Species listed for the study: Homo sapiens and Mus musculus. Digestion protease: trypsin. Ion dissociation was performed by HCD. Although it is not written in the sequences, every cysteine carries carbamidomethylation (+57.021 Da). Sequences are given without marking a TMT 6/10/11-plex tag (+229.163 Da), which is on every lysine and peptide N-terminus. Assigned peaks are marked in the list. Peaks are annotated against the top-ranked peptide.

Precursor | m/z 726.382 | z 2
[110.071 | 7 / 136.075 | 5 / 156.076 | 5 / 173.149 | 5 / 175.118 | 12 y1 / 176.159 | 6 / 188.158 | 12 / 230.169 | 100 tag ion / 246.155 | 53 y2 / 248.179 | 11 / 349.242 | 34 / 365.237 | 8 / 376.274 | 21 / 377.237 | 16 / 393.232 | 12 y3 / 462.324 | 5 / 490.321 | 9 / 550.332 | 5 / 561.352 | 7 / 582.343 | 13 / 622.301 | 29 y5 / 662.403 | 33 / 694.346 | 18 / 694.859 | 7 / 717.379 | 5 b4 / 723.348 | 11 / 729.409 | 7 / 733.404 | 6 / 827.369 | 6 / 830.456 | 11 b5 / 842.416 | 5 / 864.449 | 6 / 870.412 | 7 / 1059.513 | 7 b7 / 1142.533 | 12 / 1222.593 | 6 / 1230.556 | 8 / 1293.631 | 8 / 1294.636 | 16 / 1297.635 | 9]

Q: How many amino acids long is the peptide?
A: It contains 10 residues.

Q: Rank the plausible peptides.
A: TEAWLDNFAR - 90%

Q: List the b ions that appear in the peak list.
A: b4, b5 and b7.

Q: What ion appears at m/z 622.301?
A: The identity of the m/z 622.301 peak is y5: the last 5 residues (DNFAR), charge 1+.